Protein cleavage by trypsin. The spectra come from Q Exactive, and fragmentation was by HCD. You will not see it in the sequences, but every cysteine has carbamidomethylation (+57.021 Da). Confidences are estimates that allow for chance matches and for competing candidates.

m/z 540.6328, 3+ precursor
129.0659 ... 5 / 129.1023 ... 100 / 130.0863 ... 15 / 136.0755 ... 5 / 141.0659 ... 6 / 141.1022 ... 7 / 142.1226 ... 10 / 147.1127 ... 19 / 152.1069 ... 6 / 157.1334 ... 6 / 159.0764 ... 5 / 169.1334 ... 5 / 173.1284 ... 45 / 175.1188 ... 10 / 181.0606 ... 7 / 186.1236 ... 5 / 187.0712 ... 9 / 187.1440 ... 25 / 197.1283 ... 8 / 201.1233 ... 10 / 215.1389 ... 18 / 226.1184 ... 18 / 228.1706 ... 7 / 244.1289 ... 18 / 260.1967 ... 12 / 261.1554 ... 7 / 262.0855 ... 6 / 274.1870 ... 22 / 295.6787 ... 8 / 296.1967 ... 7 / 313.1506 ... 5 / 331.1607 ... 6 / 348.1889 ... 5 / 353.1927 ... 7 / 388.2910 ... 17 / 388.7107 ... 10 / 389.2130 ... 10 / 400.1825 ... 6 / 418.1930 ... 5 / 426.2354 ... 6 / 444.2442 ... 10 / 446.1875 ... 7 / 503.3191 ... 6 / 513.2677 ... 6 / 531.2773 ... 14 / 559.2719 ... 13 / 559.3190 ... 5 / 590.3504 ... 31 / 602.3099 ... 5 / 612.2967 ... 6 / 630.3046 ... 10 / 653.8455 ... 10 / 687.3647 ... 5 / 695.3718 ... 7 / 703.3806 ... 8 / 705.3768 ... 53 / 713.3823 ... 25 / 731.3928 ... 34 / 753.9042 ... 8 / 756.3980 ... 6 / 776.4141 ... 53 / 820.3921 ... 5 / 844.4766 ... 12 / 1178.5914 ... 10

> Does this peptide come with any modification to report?
Modifications to report: none.

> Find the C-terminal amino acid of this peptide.
Residue: lysine (K).

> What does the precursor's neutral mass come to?
Computed: 1618.877 Da. Method: (m/z − 1.00728) × 3.

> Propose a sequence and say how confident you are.
LTVKDSSLADSDKLK (99%)

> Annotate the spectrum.
147.1127 y1, 260.1967 y2, 388.2910 y3, 503.3191 y4, 590.3504 y5, 295.6787 y5++, 705.3768 y6, 353.1927 y6++, 776.4141 y7, 388.7107 y7++, 1178.5914 y11, 653.8455 y12++, 703.3806 y13++, 753.9042 y14++, 215.1389 b2, 731.3928 b7, 844.4766 b8, 129.1023 y1-H2O, 130.0863 y1-NH3, 687.3647 y6-H2O, 197.1283 b2-H2O, 296.1967 b3-H2O, 713.3823 b7-H2O, 187.1440 a2, 159.0764 AD-CO internal, 173.1284 TV-CO internal, 187.0712 AD internal, 201.1233 TV internal, 228.1706 VK internal, 244.1289 KD internal, 313.1506 KDS-H2O internal, 331.1607 KDS internal, 418.1930 KDSS internal, 444.2442 TVKD internal, 446.1875 DSDK internal

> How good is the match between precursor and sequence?
Theoretical m/z 540.6332; mass error -0.7 ppm.

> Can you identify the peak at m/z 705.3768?
What appears at m/z 705.3768 is y6, namely the last 6 residues (DSDKLK), charge 1+.